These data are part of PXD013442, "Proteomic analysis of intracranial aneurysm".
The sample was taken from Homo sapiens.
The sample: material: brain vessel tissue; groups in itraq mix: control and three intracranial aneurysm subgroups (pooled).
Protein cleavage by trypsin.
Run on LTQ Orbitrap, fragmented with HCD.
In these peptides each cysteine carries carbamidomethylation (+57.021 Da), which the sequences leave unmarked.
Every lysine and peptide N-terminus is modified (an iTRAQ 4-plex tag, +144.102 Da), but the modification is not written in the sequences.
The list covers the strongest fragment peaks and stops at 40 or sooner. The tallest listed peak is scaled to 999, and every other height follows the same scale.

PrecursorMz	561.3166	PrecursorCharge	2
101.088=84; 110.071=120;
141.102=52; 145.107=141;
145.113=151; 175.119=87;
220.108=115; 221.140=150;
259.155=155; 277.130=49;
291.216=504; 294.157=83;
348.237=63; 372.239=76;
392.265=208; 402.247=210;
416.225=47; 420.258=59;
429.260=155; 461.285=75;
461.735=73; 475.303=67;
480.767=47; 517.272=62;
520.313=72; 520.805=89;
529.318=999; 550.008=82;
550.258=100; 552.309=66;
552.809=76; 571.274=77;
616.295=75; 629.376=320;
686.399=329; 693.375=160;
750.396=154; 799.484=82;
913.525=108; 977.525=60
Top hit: NLGPGM[+15.9949]TK
Certainty: confident, 98%
Modified residues: oxidation on M6
Elemental formula: C42[13C]6H84N12[15N]2O14S
Explained intensity: 59%
Backbone bonds with an ion: 5 of 7
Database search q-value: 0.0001
Species: Homo sapiens
Neutral mass: 1120.619 Da
Annotation: b1+ = 259.155; y1+ = 291.216; b2+ = 372.239; y2+ = 392.265; b3+ = 429.260; y3-CH4SO+ = 475.303; parent-CH4SO++ = 529.318; parent-H2O++ = 552.309; parent-NH3++ = 552.809; y5-CH4SO+ = 629.376; y6-CH4SO+ = 686.399; y5+ = 693.375; y6+ = 750.396; y7-CH4SO+ = 799.484